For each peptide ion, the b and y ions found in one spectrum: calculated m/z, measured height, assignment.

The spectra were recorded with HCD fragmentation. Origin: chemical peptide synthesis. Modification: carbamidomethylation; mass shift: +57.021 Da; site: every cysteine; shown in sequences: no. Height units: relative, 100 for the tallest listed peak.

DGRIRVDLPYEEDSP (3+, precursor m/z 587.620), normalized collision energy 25
116.071[52%] y_1|203.103[13%] y_2|406.722[3%] b_7^2+|463.264[5%] b_8^2+|593.322[14%] b_10^2+
657.844[25%] b_11^2+|722.365[22%] b_12^2+|779.878[65%] b_13^2+|823.394[100%] b_14^2+

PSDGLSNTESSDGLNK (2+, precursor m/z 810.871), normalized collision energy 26
147.113[13%] y_1|185.092[19%] b_2|261.156[38%] y_2|300.119[35%] b_3|357.140[24%] b_4
374.240[5%] y_3|431.261[52%] y_4|470.225[47%] b_5|546.288[10%] y_5|557.257[16%] b_6
633.320[16%] y_6|661.315[1%] y_13^2+|671.299[12%] b_7|718.829[5%] y_14^2+|720.352[42%] y_7
762.345[11%] y_15^2+|772.347[8%] b_8|849.395[28%] y_8|901.390[15%] b_9|950.443[33%] y_9
988.422[5%] b_10|1064.485[36%] y_10|1075.454[3%] b_11|1151.517[100%] y_11|1190.481[29%] b_12
1247.502[2%] b_13|1264.602[9%] y_12|1321.623[19%] y_13|1360.586[7%] b_14|1436.650[19%] y_14
1474.629[6%] b_15|1523.682[10%] y_15

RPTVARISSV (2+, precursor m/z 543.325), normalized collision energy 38
118.086[11%] y_1|205.118[30%] y_2|254.161[5%] b_2|263.161[1%] b_5^2+|292.150[5%] y_3
341.211[35%] b_6^2+|355.209[4%] b_3|397.753[4%] b_7^2+|441.269[11%] b_8^2+|454.277[19%] b_4
465.274[16%] y_9^2+|484.785[34%] b_9^2+|525.314[26%] b_5|561.336[4%] y_5|632.373[16%] y_6
731.441[18%] y_7|832.489[29%] y_8|881.532[1%] b_8|929.541[100%] y_9

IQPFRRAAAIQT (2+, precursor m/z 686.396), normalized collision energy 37
120.066[52%] y_1|242.150[100%] b_2|248.124[22%] y_2|399.740[12%] b_6^2+|432.245[4%] y_4
435.259[8%] b_7^2+|470.777[11%] b_8^2+|506.296[48%] b_9^2+|562.838[35%] b_10^2+|565.825[57%] y_10^2+
626.867[58%] b_11^2+|629.854[19%] y_11^2+|642.372[8%] b_5|730.421[14%] y_7|869.510[5%] b_7
1130.643[25%] y_10

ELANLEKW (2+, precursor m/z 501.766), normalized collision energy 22
205.097[84%] y_1|243.134[18%] b_2|314.171[4%] b_3|333.192[28%] y_2|345.184[4%] y_5^2+
380.703[14%] y_6^2+|399.721[5%] b_7^2+|428.214[6%] b_4|437.245[3%] y_7^2+|462.235[28%] y_3
541.298[3%] b_5|575.319[29%] y_4|670.341[4%] b_6|689.362[26%] y_5|760.399[49%] y_6
798.436[100%] b_7|873.483[3%] y_7

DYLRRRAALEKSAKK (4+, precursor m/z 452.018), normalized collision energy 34
147.113[40%] y_1|217.142[10%] y_4^2+|275.208[6%] y_2|281.190[6%] y_5^2+|287.500[1%] b_6^3+
334.858[3%] b_8^3+|345.711[1%] y_6^2+|346.245[6%] y_3|352.696[1%] b_5^2+|367.896[2%] y_10^3+
372.553[3%] b_9^3+|415.567[24%] b_10^3+|419.930[15%] y_11^3+|430.746[2%] b_6^2+|433.277[38%] y_4
458.265[72%] b_11^3+|466.265[2%] b_7^2+|473.290[2%] y_9^2+|487.276[10%] b_12^3+|501.783[2%] b_8^2+
510.955[16%] b_13^3+|551.341[1%] y_10^2+|553.653[100%] b_14^3+|558.325[6%] b_9^2+|561.372[7%] y_5
622.847[25%] b_10^2+|686.894[14%] b_11^2+|690.414[1%] y_6|704.384[1%] b_5|730.410[2%] b_12^2+
765.929[13%] b_13^2+

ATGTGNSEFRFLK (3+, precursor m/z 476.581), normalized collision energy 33
147.113[50%] y_1|173.092[40%] b_2|204.136[4%] y_3^2+|260.197[10%] y_2|355.721[7%] y_5^2+
407.265[4%] y_3|463.758[14%] y_7^2+|520.780[16%] y_8^2+|549.291[49%] y_9^2+|563.366[7%] y_4
599.814[34%] y_10^2+|628.325[100%] y_11^2+|678.849[14%] y_12^2+|710.435[24%] y_5|839.477[18%] y_6
926.509[19%] y_7|1040.552[8%] y_8|1097.574[14%] y_9

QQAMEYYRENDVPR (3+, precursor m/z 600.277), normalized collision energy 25
175.119[6%] y_1|257.124[3%] b_2|272.172[3%] y_2|328.162[1%] b_3|371.240[10%] y_3
443.230[3%] y_7^2+|486.267[2%] y_4|524.762[9%] y_8^2+|600.261[100%] b_9^2+|606.294[32%] y_9^2+
670.815[42%] y_10^2+|729.353[1%] y_6|736.335[20%] y_11^2+|771.854[42%] y_12^2+|835.883[3%] y_13^2+

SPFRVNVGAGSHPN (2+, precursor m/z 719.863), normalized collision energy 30
133.061[10%] y_1|230.114[100%] y_2|367.172[8%] y_3|454.204[2%] y_4|488.262[2%] b_4
493.264[2%] b_10^2+|511.226[3%] y_5|587.330[3%] b_5|605.310[32%] b_12^2+|627.821[2%] y_12^2+
639.284[5%] y_7|653.836[4%] b_13^2+|701.373[3%] b_6|738.353[2%] y_8|800.441[4%] b_7
857.463[4%] b_8|928.500[6%] b_9|985.521[5%] b_10|1072.553[26%] b_11|1209.612[47%] b_12

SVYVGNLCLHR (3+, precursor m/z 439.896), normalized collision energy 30
175.119[23%] y_1|187.108[28%] b_2|293.150[2%] y_4^2+|312.178[16%] y_2|349.692[7%] y_5^2+
350.171[5%] b_3|406.713[8%] y_6^2+|425.262[20%] y_3|435.224[42%] y_7^2+|484.758[27%] y_8^2+
566.290[14%] y_9^2+|585.293[44%] y_4|698.377[20%] y_5|812.420[11%] y_6|869.441[100%] y_7
968.509[9%] y_8

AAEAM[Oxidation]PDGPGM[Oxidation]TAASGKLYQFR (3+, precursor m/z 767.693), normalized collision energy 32
143.081[34%] b_2|175.119[26%] y_1|272.124[44%] b_3|322.187[8%] y_2|343.161[49%] b_4
450.246[13%] y_3|490.197[20%] b_5|499.775[4%] y_8^2+|535.293[4%] y_9^2+|570.812[6%] y_10^2+
613.309[17%] y_4|726.393[18%] y_5|771.890[13%] y_14^2+|800.401[48%] y_15^2+|857.914[12%] y_16^2+
906.441[100%] y_17^2+|911.510[12%] y_7|979.959[6%] y_18^2+|998.542[20%] y_8|1069.579[17%] y_9
1140.616[13%] y_10|1241.664[9%] y_11

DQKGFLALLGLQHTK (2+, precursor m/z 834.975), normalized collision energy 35
147.113[51%] y_1|244.093[78%] b_2|248.160[35%] y_2|372.188[18%] b_3|385.219[85%] y_3
429.209[49%] b_4|513.278[40%] y_4|576.278[33%] b_5|626.362[22%] y_5|649.385[7%] y_12^2+
683.383[100%] y_6|689.362[25%] b_6|713.432[51%] y_13^2+|760.399[15%] b_7|777.462[20%] y_14^2+
796.468[75%] y_7|873.483[10%] b_8|909.552[60%] y_8|980.589[100%] y_9|986.567[8%] b_9
1043.588[7%] b_10|1093.673[61%] y_10|1156.672[6%] b_11|1240.741[20%] y_11|1297.763[82%] y_12
1425.858[6%] y_13

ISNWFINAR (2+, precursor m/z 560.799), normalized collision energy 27
175.119[7%] y_1|201.123[18%] b_2|246.156[4%] y_2|315.166[13%] b_3|360.199[17%] y_3
403.719[6%] y_6^2+|460.741[6%] y_7^2+|473.283[42%] y_4|501.246[6%] b_4|504.257[2%] y_8^2+
620.352[100%] y_5|648.314[3%] b_5|761.398[1%] b_6|806.431[50%] y_6|920.474[46%] y_7
1007.506[53%] y_8